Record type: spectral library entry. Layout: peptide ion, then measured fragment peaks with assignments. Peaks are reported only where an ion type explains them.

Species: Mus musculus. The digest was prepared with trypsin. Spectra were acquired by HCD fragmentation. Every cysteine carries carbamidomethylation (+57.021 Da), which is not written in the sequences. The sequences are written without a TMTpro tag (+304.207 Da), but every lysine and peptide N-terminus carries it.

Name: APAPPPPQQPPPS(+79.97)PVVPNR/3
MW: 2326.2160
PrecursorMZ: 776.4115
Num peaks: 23
175.12 5 y1
195.11 4 int PP
305.21 7 whole tag
323.17 4 int PPQ
354.18 4 int PQQ
369.19 4 y3-NH3
376.25 22 b1
386.21 16 y3
420.22 5 int PPPQ
451.23 11 int PPQQ
485.28 4 y4
516.34 9 a3
517.27 5 int PPPPQ
521.29 5 y10-H3PO4 2+
521.76 9 y9 2+
544.34 100 b3
548.28 7 int PPPQQ
641.39 5 b4
645.33 8 int PPPPQQ
681.40 20 y6
847.48 10 y8-H3PO4
944.53 4 y9-H3PO4
1041.58 21 y10-H3PO4
P(correct): 99%

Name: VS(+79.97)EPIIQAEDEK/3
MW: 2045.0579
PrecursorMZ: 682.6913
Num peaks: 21
242.15 22 int IQ
305.21 20 whole tag
404.28 24 b1
451.32 74 y1
473.30 17 b2-H3PO4
503.26 9 y6-H2O 2+
562.35 15 y2-H2O
580.36 36 y2
602.35 100 b3-H3PO4
695.39 48 y3
699.40 17 b4-H3PO4
700.32 48 b3
806.42 10 y4-H2O
812.48 92 b5-H3PO4
824.43 34 y4
882.46 9 a5
895.47 35 y5
910.46 61 b5
925.56 28 b6-H3PO4
1006.50 11 y6-NH3
1023.54 18 b6
P(correct): 99%

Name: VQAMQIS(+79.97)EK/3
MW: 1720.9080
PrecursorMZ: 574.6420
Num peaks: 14
305.21 10 whole tag
376.29 7 a1
381.74 8 y4-H3PO4 2+
404.28 33 b1
451.32 43 y1
532.34 67 b2
580.36 10 y2
603.38 100 b3
649.38 33 y3-H3PO4
706.42 9 a4
734.42 41 b4
747.36 10 y3
762.47 26 y4-H3PO4
862.47 19 b5
P(correct): 99%